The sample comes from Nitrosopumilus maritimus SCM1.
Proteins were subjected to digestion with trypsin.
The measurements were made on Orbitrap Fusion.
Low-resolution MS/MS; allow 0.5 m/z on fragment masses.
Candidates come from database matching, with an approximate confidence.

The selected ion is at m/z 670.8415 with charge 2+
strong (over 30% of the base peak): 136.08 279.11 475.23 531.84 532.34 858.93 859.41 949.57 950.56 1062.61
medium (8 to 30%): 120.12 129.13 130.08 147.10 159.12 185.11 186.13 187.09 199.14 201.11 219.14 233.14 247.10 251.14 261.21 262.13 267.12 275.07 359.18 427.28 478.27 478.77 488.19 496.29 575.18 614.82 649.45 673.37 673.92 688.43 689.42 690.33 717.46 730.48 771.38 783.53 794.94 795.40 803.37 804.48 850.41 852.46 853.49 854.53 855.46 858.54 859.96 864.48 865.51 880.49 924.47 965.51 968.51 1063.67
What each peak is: 147.10: y(1) +K, 262.13: y(2) +D, 488.19: y(4) +LL, 689.42: y(6) +NS, 852.46: y(7) +Y, 949.57: y(8) +P, 475.23: y(8) 2+, 1062.61: y(9) +L, 531.84: y(9) 2+, 279.11: b(2) +YD, 129.13: y(1)-H2O, 251.14: a(2), 950.56: y(8) M+1, 1063.67: y(9) M+1
Best hit: YDLPYNSLLDK (99%)
Modified residues: none
Monoisotopic mass: 1339.6660 Da
Precursor mass error: +1.8 ppm
Bond coverage: 7 of 10
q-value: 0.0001
From protein: Adenosine 5'-phosphosulfate reductase (Nmar_0049, A9A540)
Location: 186-196
Species: Nitrosopumilus maritimus
Observed mass: 1339.668 Da